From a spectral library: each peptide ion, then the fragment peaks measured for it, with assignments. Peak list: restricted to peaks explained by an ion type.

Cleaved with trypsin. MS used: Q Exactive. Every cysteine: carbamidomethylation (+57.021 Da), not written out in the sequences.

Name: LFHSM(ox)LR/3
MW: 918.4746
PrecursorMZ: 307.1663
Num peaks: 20
110.072 79 imm(H)
112.087 2 imm(R-NH3)
120.081 37 imm(F)
158.092 5 y1-NH3
175.119 16 y1
197.103 1 int HS-CO
225.098 3 int HS
257.140 19 int FH-CO
271.177 5 y2-NH3
285.135 40 int FH
288.204 9 y2
371.240 8 y3-CH4SO
371.705 3 y6-CH4SO++
403.702 2 y6++
458.272 100 y4-CH4SO
504.256 2 y4-H2O
522.270 38 y4
595.332 69 y5-CH4SO
641.316 22 y5-H2O
659.323 46 y5
Posterior probability: 0.99

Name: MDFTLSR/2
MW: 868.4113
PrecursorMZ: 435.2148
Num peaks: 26
104.054 91 imm(M)
112.087 6 imm(R-NH3)
120.081 68 imm(F)
158.093 15 y1-NH3
175.120 39 y1
187.145 10 int TL-CO
201.123 4 int LS
215.140 5 int TL
219.081 27 a2
221.129 11 int FT-CO
231.113 9 int FT-H2O
235.109 15 int DF-CO
245.125 29 y2-NH3
247.076 26 b2
249.124 7 int FT
262.152 16 y2
263.103 12 int DF
346.141 14 int DFT-H2O
358.210 12 y3-NH3
364.152 13 int DFT
375.236 30 y3
476.285 55 y4
605.342 16 y5-H2O
623.354 100 y5
720.369 14 y6-H2O
738.381 83 y6
Posterior probability: 0.99

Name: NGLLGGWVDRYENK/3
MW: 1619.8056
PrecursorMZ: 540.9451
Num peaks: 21
129.103 100 y1-H2O
130.087 40 y1-NH3
136.076 25 imm(Y)
143.118 31 int GL-CO
144.077 30 a2
147.113 46 y1
159.092 90 imm(W)
171.114 20 int GL
172.072 66 b2
187.087 12 y3-NH3++
244.108 11 int GW
261.156 26 y2
268.130 14 b3-NH3
285.157 47 b3
301.130 18 int GGW
709.364 13 y5
807.362 11 y6-NH3
824.391 26 y6
906.429 20 y7-NH3
1223.580 77 y10
1336.666 19 y11
Posterior probability: 0.99

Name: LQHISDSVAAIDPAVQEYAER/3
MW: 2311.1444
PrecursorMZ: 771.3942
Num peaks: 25
110.072 19 imm(H)
136.076 20 imm(Y)
141.103 10 int PA-CO
157.133 12 int AI-CO
169.098 23 int PA
175.120 28 y1
185.129 12 int AI
201.124 6 int IS
223.156 6 int HI-CO
251.151 7 int HI
284.123 16 int DPA
379.211 31 b3
492.296 7 b4
538.262 17 y4
763.365 6 b7-H2O
781.383 8 b7
795.361 15 y6
852.458 7 a8
880.451 6 b8
894.432 26 y7
951.496 7 b9
965.472 6 y8
1022.532 14 b10
1062.525 100 y9
1177.553 10 y10
Posterior probability: 0.99